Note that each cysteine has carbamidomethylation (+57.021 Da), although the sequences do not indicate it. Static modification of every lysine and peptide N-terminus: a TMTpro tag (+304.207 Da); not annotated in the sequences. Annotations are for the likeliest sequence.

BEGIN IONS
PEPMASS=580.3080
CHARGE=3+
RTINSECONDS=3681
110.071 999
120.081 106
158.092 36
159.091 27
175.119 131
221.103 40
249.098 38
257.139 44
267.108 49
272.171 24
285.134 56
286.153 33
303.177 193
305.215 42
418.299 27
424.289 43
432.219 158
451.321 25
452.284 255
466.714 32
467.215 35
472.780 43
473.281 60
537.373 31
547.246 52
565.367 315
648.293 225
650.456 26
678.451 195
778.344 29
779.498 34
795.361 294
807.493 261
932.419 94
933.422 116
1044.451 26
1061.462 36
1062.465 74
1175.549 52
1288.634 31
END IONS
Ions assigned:
110.071,imm. H
120.081,imm. F
158.092,y1-NH3
175.119,y1
249.098,int EH-H2O
257.139,int HF-CO
267.108,int EH
285.134,int HF
286.153,y2-NH3
303.177,y2
305.215,tag ion
424.289,a1
432.219,y3
452.284,b1
466.714,y7^2
467.215,y7^2 M+1
472.780,b5^2
537.373,a2
547.246,y4
565.367,b2
648.293,y5
650.456,a3
678.451,b3
779.498,a4
795.361,y6
807.493,b4
932.419,y7
1061.462,y8
Best match: FLLEHFTDEQR
Reliability: 99%
Formula: C73[13C]7H120N18[15N]2O23
Precursor error: +0.6 ppm
Bonds covered: 10 of 10
Species: Homo sapiens
Residues whose order the peaks leave open: none

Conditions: Species: Homo sapiens. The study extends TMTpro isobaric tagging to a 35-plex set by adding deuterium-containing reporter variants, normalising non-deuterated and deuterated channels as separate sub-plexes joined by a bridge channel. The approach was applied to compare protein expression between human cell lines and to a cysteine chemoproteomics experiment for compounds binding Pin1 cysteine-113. The sample: material: cells. The peptides result from digestion with trypsin. The fragmentation method was HCD.